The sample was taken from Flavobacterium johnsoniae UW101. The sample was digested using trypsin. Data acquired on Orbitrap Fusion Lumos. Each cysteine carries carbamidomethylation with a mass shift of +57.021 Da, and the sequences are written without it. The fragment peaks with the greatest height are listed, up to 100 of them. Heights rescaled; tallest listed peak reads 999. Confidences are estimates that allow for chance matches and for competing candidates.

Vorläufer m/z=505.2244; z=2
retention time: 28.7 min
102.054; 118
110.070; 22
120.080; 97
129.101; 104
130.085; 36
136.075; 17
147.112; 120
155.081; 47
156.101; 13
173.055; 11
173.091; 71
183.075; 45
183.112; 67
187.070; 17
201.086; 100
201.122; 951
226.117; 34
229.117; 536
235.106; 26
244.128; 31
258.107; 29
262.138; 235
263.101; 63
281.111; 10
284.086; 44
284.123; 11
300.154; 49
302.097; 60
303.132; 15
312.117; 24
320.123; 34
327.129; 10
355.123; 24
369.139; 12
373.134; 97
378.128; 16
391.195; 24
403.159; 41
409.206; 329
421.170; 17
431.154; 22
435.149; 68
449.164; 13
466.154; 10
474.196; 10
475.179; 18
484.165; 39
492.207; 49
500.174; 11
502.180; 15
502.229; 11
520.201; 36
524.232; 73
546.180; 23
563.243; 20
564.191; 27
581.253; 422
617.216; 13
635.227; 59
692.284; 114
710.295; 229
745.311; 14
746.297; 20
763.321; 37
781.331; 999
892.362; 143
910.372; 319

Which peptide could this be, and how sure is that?
VEAEGDFDK
Confidence: 99%
Competing matches: none

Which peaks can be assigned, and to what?
102.054 = imm. E, 120.080 = imm. F, 129.101 = y1-H2O, 130.085 = y1-NH3, 147.112 = y1, 173.055 = int. GD, 173.091 = int. EA-CO, 183.075 = int. EA-H2O, 187.070 = int. EG, 201.086 = int. EA, 201.122 = a2, 229.117 = b2, 235.106 = int. DF-CO, 244.128 = y2-H2O, 258.107 = int. AEG, 262.138 = y2, 263.101 = int. DF, 284.086 = int. EGD-H2O, 300.154 = b3, 302.097 = int. EGD, 320.123 = int. GDF, 373.134 = int. AEGD, 378.128 = int. DFD, 391.195 = y3-H2O, 409.206 = y3, 435.149 = int. GDFD, 449.164 = int. EGDF, 524.232 = y4, 563.243 = y5-H2O, 581.253 = y5, 692.284 = y6-H2O, 710.295 = y6, 763.321 = y7-H2O, 781.331 = y7, 892.362 = y8-H2O, 910.372 = y8

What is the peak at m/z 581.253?
m/z 581.253, ion y5, the last 5 residues (GDFDK), charge 1+.

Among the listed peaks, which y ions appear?
y1, y2, y3, y4, y5, y6, y7 and y8.

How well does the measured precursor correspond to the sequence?
The calculated m/z comes out at 505.2273, for an error of -5.7 ppm.

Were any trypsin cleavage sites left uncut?
Zero.